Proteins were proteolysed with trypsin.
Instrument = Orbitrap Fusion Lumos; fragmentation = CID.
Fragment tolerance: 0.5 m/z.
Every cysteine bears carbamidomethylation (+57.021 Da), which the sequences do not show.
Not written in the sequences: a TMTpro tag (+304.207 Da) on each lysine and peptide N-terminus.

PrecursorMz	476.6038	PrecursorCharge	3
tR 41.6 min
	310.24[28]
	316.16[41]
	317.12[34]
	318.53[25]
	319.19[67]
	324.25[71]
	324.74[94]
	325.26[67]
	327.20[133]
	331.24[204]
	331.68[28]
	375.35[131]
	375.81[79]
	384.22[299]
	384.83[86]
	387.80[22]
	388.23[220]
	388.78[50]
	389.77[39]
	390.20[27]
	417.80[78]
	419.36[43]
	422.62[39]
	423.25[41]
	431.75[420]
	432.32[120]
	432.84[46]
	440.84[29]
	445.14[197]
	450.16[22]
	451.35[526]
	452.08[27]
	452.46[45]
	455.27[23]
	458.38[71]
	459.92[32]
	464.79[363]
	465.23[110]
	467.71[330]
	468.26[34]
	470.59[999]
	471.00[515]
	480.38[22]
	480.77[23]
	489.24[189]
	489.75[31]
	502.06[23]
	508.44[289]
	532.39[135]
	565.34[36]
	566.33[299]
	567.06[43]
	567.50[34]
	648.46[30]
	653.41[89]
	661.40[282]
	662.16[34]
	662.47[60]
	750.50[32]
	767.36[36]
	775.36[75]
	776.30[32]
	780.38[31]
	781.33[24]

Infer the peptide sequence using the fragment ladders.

Precursor record: m/z 476.6038 | charge 3+ | neutral mass 1426.790 Da.

With water plus a proton (19.018) as the starting point, the y ladder from the C-terminus reads:
y1 451.35: +432.33 = K(+304.21)
y2 566.33: +114.98 = D
y3 653.41: +87.08 = S
y4 767.36: +113.95 = N
Remaining mass between the last y ion and MH+: 660.44 = a gap (residues unknown)

The b-ion series, read from the N-terminus, with a start of 1.007 (one proton):
b1 419.36: +418.35 = N with the terminal +304.21
b2 532.39: +113.03 = L/I
b3 661.40: +129.01 = E
b4 775.36: +113.96 = N
Last b ion to whole peptide (MH+, less water): 634.43 = a gap (residues unknown)

Answer: the peptide is NIENSDK, with calculated mass 1426.791 Da. The ladders do not distinguish L from I.

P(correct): 99%
Peak identities: 327.20 is y3(2+) | 331.24 is b3(2+) | 375.35 is y4-H2O(2+) | 384.22 is y4(2+) | 388.23 is b4(2+) | 419.36 is b1 | 431.75 is b5(2+) | 451.35 is y1 | 470.59 is prec-H2O(3+) | 489.24 is b6(2+) | 532.39 is b2 | 566.33 is y2 | 653.41 is y3 | 661.40 is b3 | 767.36 is y4 | 775.36 is b4 | 776.30 is b4 iso1